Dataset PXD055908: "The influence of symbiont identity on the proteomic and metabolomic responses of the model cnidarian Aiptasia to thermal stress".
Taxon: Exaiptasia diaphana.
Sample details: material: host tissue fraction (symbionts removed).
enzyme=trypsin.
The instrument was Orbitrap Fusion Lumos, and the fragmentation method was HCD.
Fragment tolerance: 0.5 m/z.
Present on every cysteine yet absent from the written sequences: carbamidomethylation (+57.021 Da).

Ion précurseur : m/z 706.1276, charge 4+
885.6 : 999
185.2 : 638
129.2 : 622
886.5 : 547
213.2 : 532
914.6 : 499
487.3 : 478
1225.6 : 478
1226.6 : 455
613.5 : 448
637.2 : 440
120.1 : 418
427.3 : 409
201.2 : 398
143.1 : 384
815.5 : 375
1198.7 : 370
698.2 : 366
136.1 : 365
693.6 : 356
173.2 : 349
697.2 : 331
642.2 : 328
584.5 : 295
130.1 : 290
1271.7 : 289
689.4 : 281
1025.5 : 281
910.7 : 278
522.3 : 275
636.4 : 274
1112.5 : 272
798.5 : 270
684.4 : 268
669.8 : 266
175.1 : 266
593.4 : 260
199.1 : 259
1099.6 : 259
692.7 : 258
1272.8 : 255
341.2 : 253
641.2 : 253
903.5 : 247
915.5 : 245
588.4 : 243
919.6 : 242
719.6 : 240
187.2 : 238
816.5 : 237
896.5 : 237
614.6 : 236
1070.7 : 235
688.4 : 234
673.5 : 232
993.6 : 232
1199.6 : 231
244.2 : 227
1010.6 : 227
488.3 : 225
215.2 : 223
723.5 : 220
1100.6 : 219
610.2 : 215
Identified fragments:
| m/z | ion |
|---|---|
| 487.3 | y4 |
| 588.4 | y5 +T |
| 815.5 | y7 +NL |
| 914.6 | y8 +V |
| 1070.7 | y10 +GV |
| 1271.7 | y12 +SN |
| 636.4 | y12²⁺ |
| 903.5 | y26³⁺ |
| 201.2 | b2 +LS |
| 215.2 | b4²⁺ +EV |
| 1225.6 | b12 |
| 613.5 | b12²⁺ |
| 669.8 | b13²⁺ +I |
| 719.6 | b14²⁺ +V |
| 129.2 | y1-H2O |
| 173.2 | a2 |
| 798.5 | y7-NH3 or y23³⁺ |
| 816.5 | y7 iso1 |
| 915.5 | y8 iso1 |
| 1226.6 | b12 iso1 |
| 1272.8 | y12 iso1 |
Best match: LSEVGVHDSSVDIVISNGVVNLTPDKK (0.90)
Bond coverage: 12 of 26
Protein: Arsenite methyltransferase (A0A913X5N3)
Order not fixed by the main ion series: E3-V4, G5-D12, S16-N17, G18-V19, N21-L22, P24-K27